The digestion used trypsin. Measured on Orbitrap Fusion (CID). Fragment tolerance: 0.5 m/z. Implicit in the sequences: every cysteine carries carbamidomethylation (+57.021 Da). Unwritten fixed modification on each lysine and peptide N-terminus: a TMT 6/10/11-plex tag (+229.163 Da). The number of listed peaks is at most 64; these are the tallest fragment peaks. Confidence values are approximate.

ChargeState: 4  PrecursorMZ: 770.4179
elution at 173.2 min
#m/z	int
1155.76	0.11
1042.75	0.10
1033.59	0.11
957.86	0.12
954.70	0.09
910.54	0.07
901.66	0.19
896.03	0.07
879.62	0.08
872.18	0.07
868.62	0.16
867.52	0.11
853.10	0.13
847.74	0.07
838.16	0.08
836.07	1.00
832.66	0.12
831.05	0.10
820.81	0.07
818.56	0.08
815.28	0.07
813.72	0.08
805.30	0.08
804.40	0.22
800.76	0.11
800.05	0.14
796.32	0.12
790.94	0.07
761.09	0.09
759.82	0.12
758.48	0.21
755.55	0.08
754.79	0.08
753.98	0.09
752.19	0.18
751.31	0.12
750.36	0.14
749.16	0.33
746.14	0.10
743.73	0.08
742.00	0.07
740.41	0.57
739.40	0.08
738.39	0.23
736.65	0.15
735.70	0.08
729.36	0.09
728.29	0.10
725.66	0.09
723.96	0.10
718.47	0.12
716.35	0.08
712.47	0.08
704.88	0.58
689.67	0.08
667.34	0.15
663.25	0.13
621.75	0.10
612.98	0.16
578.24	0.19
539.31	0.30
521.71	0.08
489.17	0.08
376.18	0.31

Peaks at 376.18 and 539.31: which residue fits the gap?
Here the gap is 163.13, a match for tyrosine (Y) with its residue mass of 163.06.

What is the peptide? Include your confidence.
LFLIYYISTQQAPSEADLEQYK
Confidence: 99%

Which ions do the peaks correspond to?
836.07 [b12²⁺], 704.88 [y10²⁺], 740.41 [y11²⁺], 376.18 [y1], 539.31 [y2], 804.40 [y12²⁺], 868.62 [y13²⁺], 667.34 [y3], 796.32 [y4], 800.76 [b11²⁺], 1155.76 [b7], 1042.75 [b6], 879.62 [b5], 716.35 [b4]

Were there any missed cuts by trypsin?
None were missed.

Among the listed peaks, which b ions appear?
b4, b5, b6, b7, b11 and b12.